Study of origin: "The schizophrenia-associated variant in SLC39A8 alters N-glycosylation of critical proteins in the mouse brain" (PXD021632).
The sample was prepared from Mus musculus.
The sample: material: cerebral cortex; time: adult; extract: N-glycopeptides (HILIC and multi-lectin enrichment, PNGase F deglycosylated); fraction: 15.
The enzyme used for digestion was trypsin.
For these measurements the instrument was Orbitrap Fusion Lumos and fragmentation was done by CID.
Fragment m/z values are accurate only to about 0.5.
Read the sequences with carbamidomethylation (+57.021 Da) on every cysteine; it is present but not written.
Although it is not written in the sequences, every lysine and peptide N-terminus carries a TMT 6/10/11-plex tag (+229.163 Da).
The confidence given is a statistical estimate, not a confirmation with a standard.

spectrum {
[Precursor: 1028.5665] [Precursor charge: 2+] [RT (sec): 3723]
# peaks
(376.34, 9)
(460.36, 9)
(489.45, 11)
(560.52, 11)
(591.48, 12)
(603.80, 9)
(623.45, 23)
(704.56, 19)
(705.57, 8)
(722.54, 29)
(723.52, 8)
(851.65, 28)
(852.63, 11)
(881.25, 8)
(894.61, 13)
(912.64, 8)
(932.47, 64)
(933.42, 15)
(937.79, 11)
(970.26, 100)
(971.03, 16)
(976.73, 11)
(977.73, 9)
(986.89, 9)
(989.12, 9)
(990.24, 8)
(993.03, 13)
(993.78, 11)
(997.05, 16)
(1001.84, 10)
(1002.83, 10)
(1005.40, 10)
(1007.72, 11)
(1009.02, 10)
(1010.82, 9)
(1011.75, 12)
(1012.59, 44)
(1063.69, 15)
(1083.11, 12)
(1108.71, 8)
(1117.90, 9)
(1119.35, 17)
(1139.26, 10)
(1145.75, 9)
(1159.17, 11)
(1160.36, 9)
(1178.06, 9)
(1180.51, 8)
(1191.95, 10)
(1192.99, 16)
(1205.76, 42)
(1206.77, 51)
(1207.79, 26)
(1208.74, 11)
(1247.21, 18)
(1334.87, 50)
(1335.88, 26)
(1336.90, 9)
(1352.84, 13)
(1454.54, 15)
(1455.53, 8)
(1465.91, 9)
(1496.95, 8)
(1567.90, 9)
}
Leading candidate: MVYVPNWFSVDLK 98%
Mods: only the fixed ones; Monoisotopic mass: 2055.1269 Da; Error: -4.1 ppm; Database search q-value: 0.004; Protein: WD repeat-containing protein 48 (Wdr48, Q8BH57); Order not shown by the fragments: M1-V2, P5-W7, F8-D11
Assignments:
- 1334.87: y9+
- 722.54: b4+
- 1335.88: y9+ isotope
- 623.45: b3+
- 704.56: b4-H2O+
- 489.45: y2+
- 937.79: y6+
- 376.34: y1+
- 1567.90: b11+
- 460.36: b2+
- 723.52: b4+ isotope
- 705.57: b4-H2O+ isotope